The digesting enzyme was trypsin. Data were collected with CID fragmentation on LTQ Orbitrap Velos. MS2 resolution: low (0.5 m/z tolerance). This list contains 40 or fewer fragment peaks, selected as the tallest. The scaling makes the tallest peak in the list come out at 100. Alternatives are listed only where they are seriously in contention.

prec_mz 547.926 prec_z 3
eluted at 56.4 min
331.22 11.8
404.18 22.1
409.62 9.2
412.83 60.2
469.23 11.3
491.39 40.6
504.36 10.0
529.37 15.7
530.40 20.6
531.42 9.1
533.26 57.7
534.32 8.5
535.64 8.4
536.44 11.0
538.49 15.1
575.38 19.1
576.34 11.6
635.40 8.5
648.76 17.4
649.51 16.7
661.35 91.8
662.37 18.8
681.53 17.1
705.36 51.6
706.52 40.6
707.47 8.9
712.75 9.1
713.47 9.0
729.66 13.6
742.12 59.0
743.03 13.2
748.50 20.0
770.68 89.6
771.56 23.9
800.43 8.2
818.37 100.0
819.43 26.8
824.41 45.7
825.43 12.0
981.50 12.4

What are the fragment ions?
404.18 y4; 533.26 y5 +E; 661.35 y6 +Q; 331.22 y6(2+); 824.41 y7 +Y; 412.83 y7(2+); 469.23 y8(2+) +L; 729.66 y12(2+); 705.36 b6; 818.37 b7 +L; 409.62 b7(2+); 981.50 b8 +Y; 491.39 b8(2+); 712.75 b12(2+); 748.50 b13(2+) +A; 800.43 b7-H2O; 534.32 y5 isotope; 662.37 y6 isotope; 819.43 b7 isotope; 825.43 y7 isotope

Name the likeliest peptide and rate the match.
LADFEELYQEDAAK
Confidence: 99%

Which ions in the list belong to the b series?
b6, b7, b8, b12 and b13.

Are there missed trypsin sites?
It has none.